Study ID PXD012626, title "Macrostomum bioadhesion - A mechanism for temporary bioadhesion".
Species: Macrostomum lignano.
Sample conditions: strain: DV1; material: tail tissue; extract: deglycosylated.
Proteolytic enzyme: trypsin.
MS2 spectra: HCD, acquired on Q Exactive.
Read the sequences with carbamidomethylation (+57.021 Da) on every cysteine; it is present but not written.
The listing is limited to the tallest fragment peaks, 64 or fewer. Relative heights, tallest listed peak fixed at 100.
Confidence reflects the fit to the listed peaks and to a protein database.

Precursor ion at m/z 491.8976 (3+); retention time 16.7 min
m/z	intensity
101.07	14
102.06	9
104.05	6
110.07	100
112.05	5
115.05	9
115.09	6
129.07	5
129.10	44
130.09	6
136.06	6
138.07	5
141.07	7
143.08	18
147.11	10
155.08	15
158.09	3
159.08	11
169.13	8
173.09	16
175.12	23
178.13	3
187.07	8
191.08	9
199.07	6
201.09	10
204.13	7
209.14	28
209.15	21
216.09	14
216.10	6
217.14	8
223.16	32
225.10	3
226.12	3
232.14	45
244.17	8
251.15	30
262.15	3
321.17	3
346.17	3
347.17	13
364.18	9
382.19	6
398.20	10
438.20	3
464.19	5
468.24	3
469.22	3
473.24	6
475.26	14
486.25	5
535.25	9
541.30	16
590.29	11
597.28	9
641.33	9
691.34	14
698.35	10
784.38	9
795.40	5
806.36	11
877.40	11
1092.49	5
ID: HLMSQADTDKDGR - 0.99
Mods: none | Molecular formula: C58H96N20O23S | Theoretical neutral mass: 1472.6678 Da
Ions assigned: 101.07 (immonium Q) | 104.05 (immonium M) | 110.07 (immonium H) | 158.09 (y1-NH3) | 159.08 (AD-CO internal) | 175.12 (y1) | 187.07 (AD internal) | 216.10 (SQ internal) | 223.16 (a2) | 232.14 (y2) | 251.15 (b2) | 346.17 (y6^2) | 347.17 (y3) | 364.18 (b3-H2O) | 382.19 (b3) | 469.22 (b4) | 475.26 (y4) | 590.29 (y5) | 597.28 (b5) | 691.34 (y6) | 806.36 (y7) | 877.40 (y8) | 1092.49 (y10)